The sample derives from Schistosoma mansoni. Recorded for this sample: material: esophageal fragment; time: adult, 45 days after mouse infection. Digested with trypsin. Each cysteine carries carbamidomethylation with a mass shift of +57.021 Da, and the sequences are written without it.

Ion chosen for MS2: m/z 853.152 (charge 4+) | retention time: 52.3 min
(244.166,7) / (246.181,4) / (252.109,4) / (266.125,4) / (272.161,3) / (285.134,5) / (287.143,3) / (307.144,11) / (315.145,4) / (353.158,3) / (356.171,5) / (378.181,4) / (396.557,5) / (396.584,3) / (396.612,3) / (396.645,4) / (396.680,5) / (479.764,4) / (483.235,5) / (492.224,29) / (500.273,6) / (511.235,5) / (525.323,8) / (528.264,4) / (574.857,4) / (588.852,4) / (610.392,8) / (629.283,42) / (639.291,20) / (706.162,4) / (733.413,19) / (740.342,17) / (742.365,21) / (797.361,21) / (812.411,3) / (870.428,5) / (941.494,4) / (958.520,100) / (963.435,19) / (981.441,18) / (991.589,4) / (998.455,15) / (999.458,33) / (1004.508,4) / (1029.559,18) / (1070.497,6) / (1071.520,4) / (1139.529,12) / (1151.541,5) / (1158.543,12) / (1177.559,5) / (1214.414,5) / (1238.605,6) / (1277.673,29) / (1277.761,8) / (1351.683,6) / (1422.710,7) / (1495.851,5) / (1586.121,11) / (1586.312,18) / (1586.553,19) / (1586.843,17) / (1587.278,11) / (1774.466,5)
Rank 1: [+42.0106]-MISHQTGPSITFPDRISAENDAEQLHNACK
Estimated confidence: 0.99
Elemental formula: C143H225N43O50S2
Monoisotopic mass: 3408.5827 Da
Explained intensity: 40%
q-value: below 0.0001
Neutral mass: 3408.579 Da
Ion assignments: 629.283 y5 | 999.458 y8 | 492.224 y4 | 742.365 y6 | 797.361 b7 | 639.291 b5 | 963.435 b9-H2O | 981.441 b9 | 740.342 b6 | 1158.543 y20++ | 307.144 y2 | 1070.497 y9 | 870.428 y7 | 511.235 b4 | 1177.559 b11-H2O | 378.181 y3 | 315.145 y5++ | 272.161 internal ISA | 353.158 internal SHQ | 287.143 b2